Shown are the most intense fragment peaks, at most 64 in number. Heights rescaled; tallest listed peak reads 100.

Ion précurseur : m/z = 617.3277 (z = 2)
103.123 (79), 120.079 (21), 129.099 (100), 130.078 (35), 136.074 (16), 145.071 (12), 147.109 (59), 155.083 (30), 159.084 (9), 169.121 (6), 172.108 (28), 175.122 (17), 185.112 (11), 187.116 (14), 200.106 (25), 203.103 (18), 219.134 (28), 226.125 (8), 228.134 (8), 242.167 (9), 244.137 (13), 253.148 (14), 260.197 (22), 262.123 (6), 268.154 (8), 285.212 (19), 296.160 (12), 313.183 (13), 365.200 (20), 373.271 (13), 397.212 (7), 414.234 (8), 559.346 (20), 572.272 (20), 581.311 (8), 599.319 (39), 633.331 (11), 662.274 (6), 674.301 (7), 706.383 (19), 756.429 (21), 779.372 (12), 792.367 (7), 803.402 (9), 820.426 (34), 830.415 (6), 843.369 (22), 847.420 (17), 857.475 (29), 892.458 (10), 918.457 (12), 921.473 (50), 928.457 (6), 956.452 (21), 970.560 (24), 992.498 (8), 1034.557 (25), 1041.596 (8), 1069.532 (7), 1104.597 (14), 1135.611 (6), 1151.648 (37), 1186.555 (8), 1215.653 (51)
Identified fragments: a2 (172.108) | b2 (200.106) | y2 (260.197) | b3-NH3 (296.160) | b3 (313.183) | b4-NH3 (397.212) | b4 (414.234) | y5 (559.346) | y6 (706.383) | y7-CH4SO (756.429) | y7-NH3 (803.402) | y7 (820.426) | b8-H2O (843.369) | y8-CH4SO (857.475) | y8 (921.473) | b9-H2O (956.452) | y9-CH4SO (970.560) | y9 (1034.557) | y10-CH4SO (1041.596) | b10-H2O (1069.532)
Top candidate: QALTNM[+15.9949]GEILK (99%)
Mods: oxidation on M6
Monoisotopic mass: 1232.6435 Da
Error: -2.1 ppm
Bonds covered: 6 of 10
Observed mass: 1232.641 Da
Residues the ladder does not order: Q1-A2, G7-I9, L10-K11

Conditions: Digestion protease: trypsin.